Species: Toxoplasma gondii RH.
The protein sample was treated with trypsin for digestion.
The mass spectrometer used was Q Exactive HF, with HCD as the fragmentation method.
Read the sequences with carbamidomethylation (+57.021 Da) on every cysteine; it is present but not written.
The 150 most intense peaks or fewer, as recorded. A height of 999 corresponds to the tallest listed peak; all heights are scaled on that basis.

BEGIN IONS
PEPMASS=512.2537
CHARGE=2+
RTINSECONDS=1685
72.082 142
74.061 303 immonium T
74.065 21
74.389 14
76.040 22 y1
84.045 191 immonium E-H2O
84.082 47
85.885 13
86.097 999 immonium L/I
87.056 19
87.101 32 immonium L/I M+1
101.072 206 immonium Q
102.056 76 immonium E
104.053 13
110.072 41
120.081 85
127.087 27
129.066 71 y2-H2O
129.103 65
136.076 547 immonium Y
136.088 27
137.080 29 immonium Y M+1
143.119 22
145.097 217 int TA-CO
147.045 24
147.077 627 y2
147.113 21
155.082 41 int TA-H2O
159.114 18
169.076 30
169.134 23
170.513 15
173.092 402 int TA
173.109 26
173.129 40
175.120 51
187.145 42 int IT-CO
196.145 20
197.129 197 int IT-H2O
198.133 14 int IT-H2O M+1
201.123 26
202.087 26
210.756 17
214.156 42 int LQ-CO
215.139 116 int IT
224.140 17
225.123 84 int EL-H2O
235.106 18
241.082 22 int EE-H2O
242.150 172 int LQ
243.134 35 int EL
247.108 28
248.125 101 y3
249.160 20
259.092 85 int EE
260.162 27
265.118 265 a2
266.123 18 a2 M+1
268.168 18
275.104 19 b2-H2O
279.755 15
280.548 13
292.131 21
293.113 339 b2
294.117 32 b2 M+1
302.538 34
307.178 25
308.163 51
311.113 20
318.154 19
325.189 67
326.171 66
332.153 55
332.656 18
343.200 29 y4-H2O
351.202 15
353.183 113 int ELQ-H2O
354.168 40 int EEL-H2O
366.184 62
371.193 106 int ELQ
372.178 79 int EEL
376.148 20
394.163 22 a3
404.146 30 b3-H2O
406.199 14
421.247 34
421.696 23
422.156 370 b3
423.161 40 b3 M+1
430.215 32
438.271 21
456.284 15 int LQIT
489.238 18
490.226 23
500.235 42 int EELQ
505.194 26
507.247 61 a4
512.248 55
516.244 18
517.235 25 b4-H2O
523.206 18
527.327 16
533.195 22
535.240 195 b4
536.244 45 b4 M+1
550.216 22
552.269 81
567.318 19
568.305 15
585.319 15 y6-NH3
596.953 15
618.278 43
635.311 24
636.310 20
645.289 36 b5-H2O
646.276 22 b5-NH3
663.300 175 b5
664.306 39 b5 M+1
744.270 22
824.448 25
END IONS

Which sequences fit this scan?
1. YEELQITAG - 0.99

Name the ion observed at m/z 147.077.
m/z: 147.077 | Ion: y2 | Description: the last 2 residues (AG), charge 1+

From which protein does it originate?
Keratin, type II cytoskeletal 6B (KRT6B, P04259, Homo sapiens), residues 360 to 368 (not unique: other genes encoding it, 1).

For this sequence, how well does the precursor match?
Theory gives m/z 512.2533; the error is then +0.8 ppm.